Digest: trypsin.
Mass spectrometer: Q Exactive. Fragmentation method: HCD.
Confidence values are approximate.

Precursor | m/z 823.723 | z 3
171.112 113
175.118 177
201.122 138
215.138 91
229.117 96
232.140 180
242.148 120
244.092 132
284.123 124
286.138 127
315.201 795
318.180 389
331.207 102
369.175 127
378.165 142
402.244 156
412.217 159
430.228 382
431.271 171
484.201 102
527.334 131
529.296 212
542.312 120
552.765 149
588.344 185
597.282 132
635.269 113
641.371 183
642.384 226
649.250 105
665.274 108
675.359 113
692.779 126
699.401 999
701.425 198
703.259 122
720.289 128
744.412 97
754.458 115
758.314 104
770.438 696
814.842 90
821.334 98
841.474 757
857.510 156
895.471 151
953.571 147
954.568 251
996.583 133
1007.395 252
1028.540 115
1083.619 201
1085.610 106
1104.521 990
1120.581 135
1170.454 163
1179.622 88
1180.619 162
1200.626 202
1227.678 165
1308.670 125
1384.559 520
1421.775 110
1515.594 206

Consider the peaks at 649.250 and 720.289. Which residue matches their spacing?
Gap: 71.039 | Match: alanine (A) | Residue mass: 71.037

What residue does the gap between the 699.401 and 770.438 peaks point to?
A gap of 71.037 fits alanine (A), residue mass 71.037.

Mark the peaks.
* 315.201 = y3
* 430.228 = y4
* 529.296 = y5
* 642.384 = y6
* 699.401 = y7
* 770.438 = y8
* 841.474 = y9
* 954.568 = y10
* 1085.610 = y11
* 1200.626 = y12
* 244.092 = b2
* 649.250 = b6
* 720.289 = b7
* 821.334 = b8
* 1007.395 = b10
* 1170.454 = b11
* 1384.559 = b13
* 1515.594 = b14
* 201.122 = y2-NH3
* 412.217 = y4-H2O
* 1104.521 = y22-H2O²⁺
* 703.259 = b7-NH3
* 171.112 = internal-GI
* 242.148 = internal-AGI
* 284.123 = internal-DPA
* 378.165 = internal-YVD

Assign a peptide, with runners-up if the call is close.
NEGYNAATGEYVDMLAAGIVDPAK
Estimated confidence: almost certain, 99%
Not ruled out: none found

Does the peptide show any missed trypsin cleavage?
Missed cleavages: none.

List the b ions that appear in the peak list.
b2, b6, b7, b8, b10, b11, b13 and b14.

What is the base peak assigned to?
Peak at m/z 699.401, assigned y7: the last 7 residues (GIVDPAK), charge 1+.